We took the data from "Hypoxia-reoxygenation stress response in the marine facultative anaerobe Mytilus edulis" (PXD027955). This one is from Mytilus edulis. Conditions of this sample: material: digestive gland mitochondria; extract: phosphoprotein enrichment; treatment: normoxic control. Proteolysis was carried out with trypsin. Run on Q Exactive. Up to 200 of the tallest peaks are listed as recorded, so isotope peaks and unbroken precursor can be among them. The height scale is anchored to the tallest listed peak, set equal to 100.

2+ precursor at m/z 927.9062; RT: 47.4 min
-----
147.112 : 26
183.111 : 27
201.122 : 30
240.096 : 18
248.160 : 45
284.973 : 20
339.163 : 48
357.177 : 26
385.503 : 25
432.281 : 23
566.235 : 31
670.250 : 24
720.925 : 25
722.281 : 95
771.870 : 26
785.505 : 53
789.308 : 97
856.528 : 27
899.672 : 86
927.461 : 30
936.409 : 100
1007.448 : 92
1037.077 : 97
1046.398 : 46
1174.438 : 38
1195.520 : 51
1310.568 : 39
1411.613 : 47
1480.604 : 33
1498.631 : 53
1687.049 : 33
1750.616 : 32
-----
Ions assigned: y_1 (147.112); a_2 (201.122); y_2 (248.160); b_3-H2O (339.163); b_3 (357.177); y_6 (722.281); y_8 (936.409); y_9 (1007.448); y_11 (1195.520); y_12 (1310.568); y_13 (1411.613); y_14-H2O (1480.604); y_14 (1498.631)
Candidate: EVQSTDSTATIDDEDTK
Assignment confidence: 99%
Modified residues: none; Elemental formula: C73H119N19O37; Mass error: -1.9 ppm; Explained intensity: 47%; Cleavages seen: 9 of 16; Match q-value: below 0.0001; From protein: calcium/calmodulin-dependent protein kinase (MEDL_34569, A0A8S3SJZ9); Taxon: Mytilus edulis; Measured neutral mass: 1853.798 Da; Residues the ladder does not order: E1-Q3, S7-T8, T10-I11, D12-D15